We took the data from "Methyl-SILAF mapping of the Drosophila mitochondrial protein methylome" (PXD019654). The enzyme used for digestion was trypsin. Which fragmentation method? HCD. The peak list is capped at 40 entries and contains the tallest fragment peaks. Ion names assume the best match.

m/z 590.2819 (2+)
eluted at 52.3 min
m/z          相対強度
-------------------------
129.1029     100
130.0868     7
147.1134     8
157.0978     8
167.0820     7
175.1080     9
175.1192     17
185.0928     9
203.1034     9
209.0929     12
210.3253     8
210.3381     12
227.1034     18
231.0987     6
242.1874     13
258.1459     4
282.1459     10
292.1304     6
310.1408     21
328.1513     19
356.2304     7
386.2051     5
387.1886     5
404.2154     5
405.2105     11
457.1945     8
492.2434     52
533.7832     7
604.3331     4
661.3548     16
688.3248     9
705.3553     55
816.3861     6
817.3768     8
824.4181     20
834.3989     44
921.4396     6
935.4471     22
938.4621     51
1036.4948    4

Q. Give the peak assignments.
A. 175.1192 is y1, 405.2105 is y3, 492.2434 is y4, 705.3553 is y6, 834.3989 is y7, 935.4471 is y8, 1036.4948 is y9, 816.3861 is y7-H2O, 817.3768 is y7-NH3, 227.1034 is b2-H2O, 328.1513 is b3-H2O, 457.1945 is b4-H2O, 175.1080 is int TT-CO, 185.0928 is int TT-H2O, 203.1034 is int TT, 231.0987 is int TE

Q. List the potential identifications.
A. [Acetyl]-TTTENVSTER
Assignment confidence: 99%

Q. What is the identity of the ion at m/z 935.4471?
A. m/z 935.4471 corresponds to y8, i.e. the last 8 residues (TENVSTER), charge 1+.

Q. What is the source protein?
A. Congested-like trachea protein (colt, Q9VQG4), residues 2 to 11.